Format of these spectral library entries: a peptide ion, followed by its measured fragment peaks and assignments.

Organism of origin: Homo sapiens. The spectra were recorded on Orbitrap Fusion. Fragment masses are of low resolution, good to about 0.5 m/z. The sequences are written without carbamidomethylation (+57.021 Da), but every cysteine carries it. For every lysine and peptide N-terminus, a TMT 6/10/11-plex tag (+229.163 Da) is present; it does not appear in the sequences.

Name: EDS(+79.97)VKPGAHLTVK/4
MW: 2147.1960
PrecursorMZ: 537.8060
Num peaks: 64
230.2 26
335.1 12
376.2 39 y1+
377.2 10 y1+ isotope
386.4 14
402.2 11
413.8 16
431.4 13
437.2 39
445.3 29
454.8 37
463.3 60
464.1 22
474.2 14 b2+
475.3 45 y2+
476.2 15 y2+ isotope
477.6 22
478.3 26
481.3 20
483.2 10
487.4 61 b9+++
489.3 12
493.3 48
499.4 16
500.4 37 b5-H3PO4++
501.2 18
504.5 11
505.5 13
509.1 60
509.9 11
513.5 93 p-H3PO4++++
518.1 43
520.1 27
524.6 21
525.5 18
526.3 21
528.5 16
532.1 27
533.5 26 p-H2O++++
543.3 14 b3-H3PO4+
549.5 56
552.9 16
559.3 12
576.4 100 y3+
577.4 44 y3+ isotope
586.3 13
599.0 16
612.7 30
613.3 36 a3+ or b8-H3PO4++
616.2 46
617.2 32
622.2 18
626.2 11 b7++
626.8 12
632.7 11
655.2 71
655.8 27
662.0 56 b8++
681.1 10
681.9 21
689.4 26 y4+
690.4 26
729.1 10
730.9 15
Estimated confidence: 99%